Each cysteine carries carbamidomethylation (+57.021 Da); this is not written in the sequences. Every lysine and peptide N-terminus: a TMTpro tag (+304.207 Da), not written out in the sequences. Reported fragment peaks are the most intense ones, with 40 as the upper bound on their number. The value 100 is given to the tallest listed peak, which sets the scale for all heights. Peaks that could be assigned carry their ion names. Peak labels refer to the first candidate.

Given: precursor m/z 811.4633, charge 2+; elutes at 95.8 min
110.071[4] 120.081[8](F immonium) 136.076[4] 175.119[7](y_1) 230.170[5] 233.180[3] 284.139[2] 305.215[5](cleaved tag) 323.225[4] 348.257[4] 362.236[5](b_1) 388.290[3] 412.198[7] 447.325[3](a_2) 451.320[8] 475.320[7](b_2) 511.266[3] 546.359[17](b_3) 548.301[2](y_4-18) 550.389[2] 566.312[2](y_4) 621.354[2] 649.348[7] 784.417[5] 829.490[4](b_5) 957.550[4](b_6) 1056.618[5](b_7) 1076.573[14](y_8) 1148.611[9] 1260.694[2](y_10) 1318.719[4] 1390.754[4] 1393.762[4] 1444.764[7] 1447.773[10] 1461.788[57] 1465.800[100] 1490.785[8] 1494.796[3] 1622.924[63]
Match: GIAPWQVMLFR
Estimated confidence: near certain, 99%
Elemental formula: C71[13C]7H121N17[15N]2O16S | Precursor mass error: -0.9 ppm | Intensity explained: 20% | Backbone bonds with an ion: 7 of 10 | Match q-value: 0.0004 | Taxon: Rattus norvegicus | Measured neutral mass: 1620.912 Da | Order not shown by the fragments: P4-W5, M8-F10

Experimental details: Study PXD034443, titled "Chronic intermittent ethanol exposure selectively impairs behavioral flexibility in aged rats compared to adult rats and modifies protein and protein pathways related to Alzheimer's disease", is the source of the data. Derived from Rattus norvegicus. The sample: material: hippocampus; time: aged (70 weeks old at start); tmt mix: ethanol gavage and water gavage rats; fraction: 2. Protease: trypsin. For these measurements the instrument was Q Exactive HF.